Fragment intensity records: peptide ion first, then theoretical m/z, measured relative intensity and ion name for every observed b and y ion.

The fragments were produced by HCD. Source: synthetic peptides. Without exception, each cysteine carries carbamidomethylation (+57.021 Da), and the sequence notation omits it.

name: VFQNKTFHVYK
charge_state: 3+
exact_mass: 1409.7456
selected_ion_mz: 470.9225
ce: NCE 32
productMz: [147.1128,247.1441,273.6554,310.1761,347.1896,375.2027,397.7134,409.2445,461.7609,501.7614,518.7823,546.3035,582.8116,656.3458,693.3719,718.3882,794.4196,865.4567,922.5145,1002.5156,1036.5575]
rel_int: [470,220,100,999,30,30,30,310,80,200,200,270,130,579,210,20,350,10,150,160,230]
ann: ["y_1","b_2","y_4²⁺","y_2","y_5²⁺","b_3","y_6²⁺","y_3","y_7²⁺","b_8²⁺","y_8²⁺","y_4","y_9²⁺","y_10²⁺","y_5","b_6","y_6","b_7","y_7","b_8","y_8"]

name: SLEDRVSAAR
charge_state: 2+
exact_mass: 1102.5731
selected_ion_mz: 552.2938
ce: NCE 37
productMz: [175.1190,201.1234,246.1561,317.1932,330.2010,387.7145,404.2252,445.1929,452.2358,503.2936,508.7778,601.2940,700.3624,787.3945,858.4316,929.4687]
rel_int: [669,330,50,60,999,679,300,20,60,300,40,100,30,60,140,170]
ann: ["y_1","b_2","y_2","y_3","y_6²⁺","y_7²⁺","y_4","b_4","y_8²⁺","y_5","y_9²⁺","b_5","b_6","b_7","b_8","b_9"]

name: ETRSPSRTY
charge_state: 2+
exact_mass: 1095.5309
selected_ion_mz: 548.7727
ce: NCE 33
productMz: [182.0812,283.1288,387.1987,407.7119,458.2358,474.2307,484.2514,526.2620,623.3148,710.3468]
rel_int: [88,88,88,147,147,29,999,29,264,206]
ann: ["y_1","y_2","b_3","b_7²⁺","b_8²⁺","b_4","y_8²⁺","y_4","y_5","y_6"]

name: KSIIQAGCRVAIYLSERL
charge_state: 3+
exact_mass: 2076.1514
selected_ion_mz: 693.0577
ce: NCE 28
productMz: [132.1019,216.1343,288.2030,329.2183,442.3024,504.2776,507.7793,592.8320,610.3615,617.3617,649.3741,718.8876,730.9058,754.4061,780.4250,787.4478,818.4354,874.9774,893.5091,931.5195,964.5462,975.0355]
rel_int: [121,81,40,81,81,61,50,101,50,50,131,182,61,343,131,71,605,616,50,434,40,999]
ann: ["y_1","b_2","y_2","b_3","b_4","y_4","b_9²⁺","b_11²⁺","y_10²⁺","y_5","b_12²⁺","y_12²⁺","b_13²⁺","y_13²⁺","y_6","b_14²⁺","y_14²⁺","y_15²⁺","y_7","y_16²⁺","y_8","y_17²⁺"]

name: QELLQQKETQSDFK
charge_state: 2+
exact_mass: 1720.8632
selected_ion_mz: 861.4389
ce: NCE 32
productMz: [147.1128,258.1085,294.1812,371.1925,409.2082,484.2766,496.2402,612.3351,619.8042,624.2988,676.3463,725.3464,732.8883,788.3861,797.4096,854.3890,982.4840,1098.5790,1110.5426,1238.6012,1351.6852,1428.6965,1464.7693]
rel_int: [240,519,999,569,120,200,230,70,40,110,150,340,310,50,100,480,450,90,420,290,260,50,50]
ann: ["y_1","b_2","y_2","b_3","y_3","b_4","y_4","b_5","y_10²⁺","y_5","y_11²⁺","y_6","y_12²⁺","b_13²⁺","y_13²⁺","y_7","y_8","b_9","y_9","y_10","y_11","b_12","y_12"]

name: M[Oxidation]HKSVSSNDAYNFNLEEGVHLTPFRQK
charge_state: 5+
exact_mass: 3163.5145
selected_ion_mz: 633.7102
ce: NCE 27
productMz: [285.1016,338.2005,413.1966,431.2725,444.2056,499.8857,500.2286,501.7191,513.7958,518.6193,537.2377,556.6337,563.3300,575.5947,591.8408,599.2970,605.6564,618.7693,656.3621,675.3937,675.7908,686.3290,720.8834,749.3250,776.4413,777.4254,806.3464,834.4468,862.8885,889.5254,907.9810,965.0025,1026.5844,1073.4680]
rel_int: [70,46,23,46,349,46,46,349,163,70,859,23,23,46,256,46,23,511,790,279,976,46,999,279,186,859,279,604,23,93,139,70,46,70]
ann: ["b_2","y_5²⁺","b_3","y_3","b_8²⁺","b_13³⁺","b_4","b_9²⁺","y_8²⁺","y_13³⁺","b_10²⁺","y_14³⁺","y_9²⁺","b_15³⁺","y_10²⁺","b_5","y_15³⁺","b_11²⁺","y_11²⁺","y_5","b_12²⁺","b_6","y_12²⁺","b_13²⁺","y_6","y_13²⁺","b_14²⁺","y_14²⁺","b_15²⁺","y_7","y_15²⁺","y_16²⁺","y_8","b_10"]

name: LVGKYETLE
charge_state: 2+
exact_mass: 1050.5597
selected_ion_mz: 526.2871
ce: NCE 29
productMz: [148.0604,213.1598,261.1445,690.3821,791.4298,839.4146,904.5139,938.4829]
rel_int: [340,280,120,60,340,999,130,150]
ann: ["y_1","b_2","y_2","b_6","b_7","y_7","b_8","y_8"]

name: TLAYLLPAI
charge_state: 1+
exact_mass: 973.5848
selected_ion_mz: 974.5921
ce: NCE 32
productMz: [203.1390,215.1390,286.1761,300.1918,413.2758,449.2395,562.3235,675.4076]
rel_int: [96,421,987,999,385,927,722,156]
ann: ["y_2","b_2","b_3","y_3","y_4","b_4","b_5","b_6"]

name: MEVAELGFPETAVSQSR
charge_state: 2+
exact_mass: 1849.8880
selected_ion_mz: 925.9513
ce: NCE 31
productMz: [175.1190,261.0904,262.1510,360.1588,431.1959,477.2416,560.2385,576.3100,647.3471,673.3225,748.3948,877.4374,974.4902,1121.5586,1178.5801,1291.6641,1420.7067,1491.7438,1590.8123]
rel_int: [40,310,30,150,90,80,70,40,30,20,100,40,999,220,819,290,150,110,30]
ann: ["y_1","b_2","y_2","b_3","b_4","y_4","b_5","y_5","y_6","b_6","y_7","y_8","y_9","y_10","y_11","y_12","y_13","y_14","y_15"]

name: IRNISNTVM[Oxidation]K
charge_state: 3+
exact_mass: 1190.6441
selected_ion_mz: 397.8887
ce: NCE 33
productMz: [147.1128,192.6213,249.1634,270.1924,292.6794,294.1482,384.2354,393.2166,494.2643,497.3195,539.7873,584.3515,608.3073,695.3392,698.3944]
rel_int: [320,20,20,220,60,549,999,210,150,370,30,150,140,40,130]
ann: ["y_1","b_3²⁺","b_4²⁺","b_2","b_5²⁺","y_2","b_3","y_3","y_4","b_4","y_9²⁺","b_5","y_5","y_6","b_6"]

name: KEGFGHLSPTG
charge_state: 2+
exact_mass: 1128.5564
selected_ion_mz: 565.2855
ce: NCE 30
productMz: [177.0870,258.1448,274.1397,315.1663,328.6612,361.1718,385.2032,428.7192,462.2347,474.2558,477.2456,519.2562,527.7695,611.3148,656.3151,668.3362,769.3992,856.4312,872.4261,1001.4687]
rel_int: [80,40,999,10,40,230,40,180,40,20,130,90,170,30,120,30,240,579,100,80]
ann: ["y_2","b_2","y_3","b_3","b_6²⁺","y_4","b_7²⁺","b_8²⁺","b_4","y_5","b_9²⁺","b_5","b_10²⁺","y_6","b_6","y_7","b_7","b_8","y_9","y_10"]

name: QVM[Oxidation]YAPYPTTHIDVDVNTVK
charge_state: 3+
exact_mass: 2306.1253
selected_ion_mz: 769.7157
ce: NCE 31
productMz: [147.1128,228.1343,246.1812,347.2289,375.1697,461.2718,560.3402,570.3064,609.2701,620.8303,671.3541,675.3672,719.8804,774.4356,801.4121,849.9385,885.4570,889.4625,966.9887,1002.5466,1031.4829,1040.5065,1139.6055,1240.6532,1341.7009,1438.7537]
rel_int: [209,139,105,58,93,105,197,128,46,58,58,116,999,70,128,604,197,325,70,256,58,93,174,70,35,174]
ann: ["y_1","b_2","y_2","y_3","b_3","y_4","y_5","y_10²⁺","b_5","y_11²⁺","y_12²⁺","y_6","y_13²⁺","y_7","y_14²⁺","y_15²⁺","y_16²⁺","y_8","y_17²⁺","y_9","b_18²⁺","y_18²⁺","y_10","y_11","y_12","y_13"]